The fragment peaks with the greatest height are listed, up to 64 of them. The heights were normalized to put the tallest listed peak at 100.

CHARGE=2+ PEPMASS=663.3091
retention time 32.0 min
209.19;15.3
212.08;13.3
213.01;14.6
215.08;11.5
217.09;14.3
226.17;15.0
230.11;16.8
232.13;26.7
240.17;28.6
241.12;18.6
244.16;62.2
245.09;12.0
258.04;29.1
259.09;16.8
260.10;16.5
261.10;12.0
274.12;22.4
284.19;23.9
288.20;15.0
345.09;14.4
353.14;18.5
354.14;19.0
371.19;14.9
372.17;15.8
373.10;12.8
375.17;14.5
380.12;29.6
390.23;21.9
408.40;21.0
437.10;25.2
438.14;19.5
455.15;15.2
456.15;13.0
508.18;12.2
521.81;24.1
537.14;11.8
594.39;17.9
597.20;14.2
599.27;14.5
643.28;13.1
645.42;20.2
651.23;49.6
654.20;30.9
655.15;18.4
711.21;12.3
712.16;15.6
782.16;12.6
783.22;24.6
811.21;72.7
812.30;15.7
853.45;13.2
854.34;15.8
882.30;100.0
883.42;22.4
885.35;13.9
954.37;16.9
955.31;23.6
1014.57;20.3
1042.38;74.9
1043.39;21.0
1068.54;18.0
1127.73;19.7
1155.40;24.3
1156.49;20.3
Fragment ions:
ion	m/z
y9	882.30
y10	1042.38
y8	811.21
y7	651.23
prec-H2O^2+	654.20
y2	232.13
y11	1155.40
y10^2+	521.81
b3	284.19
y9 M+1	883.42
y4	390.23
y10 M+1	1043.39
y11 M+1	1156.49
y6	594.39
y4-H2O	372.17
y8 M+1	812.30
y5	537.14
y2-NH3	215.08
Call: AVLC[Carbamidomethyl]AC[Carbamidomethyl]GGFGTGR
Confidence: 99%
Other contenders: none
PTMs: carbamidomethylation on C4 and carbamidomethylation on C6; Chemical formula: C54H88N18O17S2; Calculated mass: 1324.6016 Da; Precursor error: +1.5 ppm; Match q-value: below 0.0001; From protein: Probable murein peptide carboxypeptidase (ykfA, O34851); Protein positions: 83-95; Taxon: Bacillus subtilis; Neutral mass: 1324.604 Da; Stretches of unproven order: A1-V2, G10-T11, G12-R13

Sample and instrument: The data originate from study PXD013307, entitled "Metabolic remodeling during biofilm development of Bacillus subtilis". This sample is of Bacillus subtilis subsp. subtilis NCIB 3610 = ATCC 6051 = DSM 10 origin. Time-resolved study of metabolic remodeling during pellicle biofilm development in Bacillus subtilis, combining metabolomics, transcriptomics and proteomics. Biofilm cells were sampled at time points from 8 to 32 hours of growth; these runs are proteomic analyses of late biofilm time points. Conditions of this sample: strain: NCIB 3610; material: pellicle biofilm cells; time: 28 h. Peptides were produced with trypsin as the protease. MS2 fragmentation method: HCD. Expect fragment mass errors of up to 0.5 m/z.